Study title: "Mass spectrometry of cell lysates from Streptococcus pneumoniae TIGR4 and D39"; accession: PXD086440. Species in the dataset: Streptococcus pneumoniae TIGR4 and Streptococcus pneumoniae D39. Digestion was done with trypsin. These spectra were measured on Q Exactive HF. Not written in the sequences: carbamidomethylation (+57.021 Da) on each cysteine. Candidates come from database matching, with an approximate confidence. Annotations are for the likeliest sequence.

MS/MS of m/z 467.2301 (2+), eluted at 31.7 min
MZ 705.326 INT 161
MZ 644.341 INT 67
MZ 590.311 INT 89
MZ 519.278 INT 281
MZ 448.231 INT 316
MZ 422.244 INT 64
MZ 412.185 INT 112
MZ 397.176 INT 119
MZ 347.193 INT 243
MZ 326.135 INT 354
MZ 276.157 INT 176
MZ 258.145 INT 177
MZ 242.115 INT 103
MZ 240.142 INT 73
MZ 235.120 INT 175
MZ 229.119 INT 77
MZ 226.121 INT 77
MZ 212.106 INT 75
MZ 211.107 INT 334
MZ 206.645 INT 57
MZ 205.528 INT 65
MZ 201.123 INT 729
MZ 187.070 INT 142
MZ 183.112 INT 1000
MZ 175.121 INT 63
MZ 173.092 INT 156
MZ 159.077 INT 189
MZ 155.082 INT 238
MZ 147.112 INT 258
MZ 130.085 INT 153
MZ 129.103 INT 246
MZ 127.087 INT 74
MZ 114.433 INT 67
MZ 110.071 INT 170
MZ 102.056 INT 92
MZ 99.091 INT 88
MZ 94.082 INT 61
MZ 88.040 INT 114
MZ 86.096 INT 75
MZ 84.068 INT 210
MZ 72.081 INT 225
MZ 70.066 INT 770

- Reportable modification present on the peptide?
  None.

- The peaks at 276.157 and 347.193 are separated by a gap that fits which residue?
  The peaks are 71.036 apart, matching alanine (A) with residue mass 71.037.

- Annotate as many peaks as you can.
  immonium V at 72.081; immonium D at 88.040; a1+ at 102.056; y1-H2O+ at 129.103; y1-NH3+ at 130.085; y1+ at 147.112; a2+ at 201.123; b2-H2O+ at 211.107; b2+ at 229.119; y2-H2O+ at 258.145; y2+ at 276.157; b3-H2O+ at 326.135; y3+ at 347.193; b4-H2O+ at 397.176; y5+ at 519.278; y6+ at 590.311

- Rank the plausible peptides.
  1. EVDAATAEK | firm